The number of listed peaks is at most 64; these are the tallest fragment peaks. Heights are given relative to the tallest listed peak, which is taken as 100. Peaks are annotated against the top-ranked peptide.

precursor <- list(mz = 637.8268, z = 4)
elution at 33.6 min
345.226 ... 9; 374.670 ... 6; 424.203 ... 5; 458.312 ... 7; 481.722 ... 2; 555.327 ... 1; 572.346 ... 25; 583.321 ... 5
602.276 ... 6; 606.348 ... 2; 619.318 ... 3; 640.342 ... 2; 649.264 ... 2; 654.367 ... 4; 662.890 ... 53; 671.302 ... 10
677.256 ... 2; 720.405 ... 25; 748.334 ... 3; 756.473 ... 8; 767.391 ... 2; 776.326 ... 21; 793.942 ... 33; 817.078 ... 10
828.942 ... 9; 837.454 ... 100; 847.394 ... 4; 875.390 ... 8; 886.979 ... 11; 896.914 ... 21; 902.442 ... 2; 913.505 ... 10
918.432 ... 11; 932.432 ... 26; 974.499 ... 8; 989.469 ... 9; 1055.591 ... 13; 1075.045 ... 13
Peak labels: 345.226 y3 +AVR, 458.312 y4 +I, 572.346 y5 +N, 756.473 y7 +AI, 1055.591 y10 +PSD, 606.348 y11++ +R, 662.890 y12++ +L, 720.405 y13++ +D, 793.942 y14++ +F, 837.454 y15++ +S, 886.979 y16++ +V, 1075.045 y19++ +SDC(+71.04), 817.078 y22+++ +GDK, 602.276 b6, 776.326 b7 +C(+71.04), 875.390 b8 +V, 481.722 b9++ +S, 896.914 b16++, 932.432 b17++ +A, 555.327 y5-NH3, 654.367 y12-NH3++, 828.942 y15-NH3++, 748.334 a7, 847.394 a8
Matches:
1. VGDKSDC(+71.04)VSFDLRPSDAINIAVR (0.90)
PTMs: propionamide on C7
Error: +1.2 ppm
Share of listed intensity explained: 84%
Cleavages seen: 15 of 22
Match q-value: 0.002
Precursor neutral mass: 2547.278 Da
Residues the ladder does not order: G2-K4, S5-D6, P14-D16, A21-R23

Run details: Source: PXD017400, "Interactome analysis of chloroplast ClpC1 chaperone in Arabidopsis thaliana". The sample under study is from Arabidopsis thaliana. Sample conditions: material: rosette leaf, StrepTactin affinity eluate. The digest was prepared with trypsin. Acquired on Q Exactive.